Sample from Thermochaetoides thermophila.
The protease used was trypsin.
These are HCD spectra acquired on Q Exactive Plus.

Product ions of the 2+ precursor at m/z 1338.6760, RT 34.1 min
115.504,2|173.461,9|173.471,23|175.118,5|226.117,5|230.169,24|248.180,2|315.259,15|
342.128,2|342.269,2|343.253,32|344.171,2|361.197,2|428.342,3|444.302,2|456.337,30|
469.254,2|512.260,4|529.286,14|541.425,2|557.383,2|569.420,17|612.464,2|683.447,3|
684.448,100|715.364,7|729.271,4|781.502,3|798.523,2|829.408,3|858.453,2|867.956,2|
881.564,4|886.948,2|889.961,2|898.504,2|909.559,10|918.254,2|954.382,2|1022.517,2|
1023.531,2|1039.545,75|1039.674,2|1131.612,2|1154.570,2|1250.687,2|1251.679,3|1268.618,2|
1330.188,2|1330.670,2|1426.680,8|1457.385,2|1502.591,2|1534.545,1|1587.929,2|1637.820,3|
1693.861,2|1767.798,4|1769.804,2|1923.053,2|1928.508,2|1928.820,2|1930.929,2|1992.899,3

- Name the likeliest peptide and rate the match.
    (tmt)-IILDPQPEDSANDPLNWPAWR, near certain

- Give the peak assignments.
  {"175.118": "y(1)", "361.197": "y(2)", "529.286": "y(4)", "715.364": "y(5)", "829.408": "y(6)", "1039.545": "y(8)", "1154.570": "y(9)", "1268.618": "y(10)", "1426.680": "y(12)", "1767.798": "y(15)", "1992.899": "y(17)", "343.253": "b(1)", "456.337": "b(2)", "569.420": "b(3)", "684.448": "b(4)", "781.502": "b(5)", "909.559": "b(6)", "1250.687": "b(9)", "1637.820": "b(13)", "344.171": "y(2)-NH3", "512.260": "y(4)-NH3", "1022.517": "y(8)-NH3", "315.259": "a(1)", "428.342": "a(2)", "541.425": "a(3)", "881.564": "a(6)", "226.117": "PQ internal", "342.128": "PED internal", "230.169": "cleaved tag", "1251.679": "b(9) isotope"}

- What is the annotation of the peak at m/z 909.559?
  The peak at m/z 909.559 is assigned to b(6), which represents the first 6 residues (IILDPQ), charge 1+.

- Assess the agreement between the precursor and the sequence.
  From the calculated m/z, 1338.6846, an error of -6.4 ppm follows.

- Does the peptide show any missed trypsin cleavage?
  None present.